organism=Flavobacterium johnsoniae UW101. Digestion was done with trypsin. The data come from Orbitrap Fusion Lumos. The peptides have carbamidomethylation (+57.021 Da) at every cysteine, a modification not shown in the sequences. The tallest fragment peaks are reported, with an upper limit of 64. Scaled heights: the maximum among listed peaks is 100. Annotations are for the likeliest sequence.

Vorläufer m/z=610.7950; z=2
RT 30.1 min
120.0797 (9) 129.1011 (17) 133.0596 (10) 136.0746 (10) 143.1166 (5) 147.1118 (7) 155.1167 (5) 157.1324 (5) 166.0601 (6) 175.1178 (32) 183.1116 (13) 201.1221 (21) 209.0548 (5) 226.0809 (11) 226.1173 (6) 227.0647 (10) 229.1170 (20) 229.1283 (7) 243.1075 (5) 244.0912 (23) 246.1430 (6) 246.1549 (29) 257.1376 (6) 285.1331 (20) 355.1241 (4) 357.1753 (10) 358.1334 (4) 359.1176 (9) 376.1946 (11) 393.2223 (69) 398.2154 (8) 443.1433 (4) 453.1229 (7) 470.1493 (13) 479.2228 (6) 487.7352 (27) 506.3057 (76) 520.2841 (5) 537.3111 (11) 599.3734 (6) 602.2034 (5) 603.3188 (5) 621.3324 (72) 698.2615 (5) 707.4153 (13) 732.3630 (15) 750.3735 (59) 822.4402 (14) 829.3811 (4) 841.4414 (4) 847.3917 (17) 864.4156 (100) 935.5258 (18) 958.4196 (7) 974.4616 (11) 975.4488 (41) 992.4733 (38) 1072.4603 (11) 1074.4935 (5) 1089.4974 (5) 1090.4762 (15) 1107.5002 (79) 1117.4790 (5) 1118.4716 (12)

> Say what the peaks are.
175.1178: y(1) +R, 246.1549: y(2) +A, 393.2223: y(3) +F, 506.3057: y(4) +I, 621.3324: y(5) +D, 750.3735: y(6) +E, 864.4156: y(7) +N, 992.4733: y(8) +Q, 1107.5002: y(9) +D, 229.1170: b(2) +ID, 357.1753: b(3) +Q, 229.1283: y(2)-NH3, 376.1946: y(3)-NH3, 603.3188: y(5)-H2O, 732.3630: y(6)-H2O, 847.3917: y(7)-NH3, 974.4616: y(8)-H2O, 487.7352: y(8)-H2O²⁺, 1089.4974: y(9)-H2O, 1090.4762: y(9)-NH3, 698.2615: b(6)-NH3, 201.1221: a(2), 243.1075: int. QN, 244.0912: int. DQ, 358.1334: int. DQN, 359.1176: int. NED, 120.0797: F immonium

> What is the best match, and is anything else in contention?
  IDQNEDIFAR, probability 99%
Another precursor seems to contribute: FHLDGIPPAPR, charge 2, m/z 610.33; its peaks: 285.1331: b(2), 398.2154: b(3), 537.3111: y(5), 707.4153: y(7), 822.4402: y(8), 935.5258: y(9)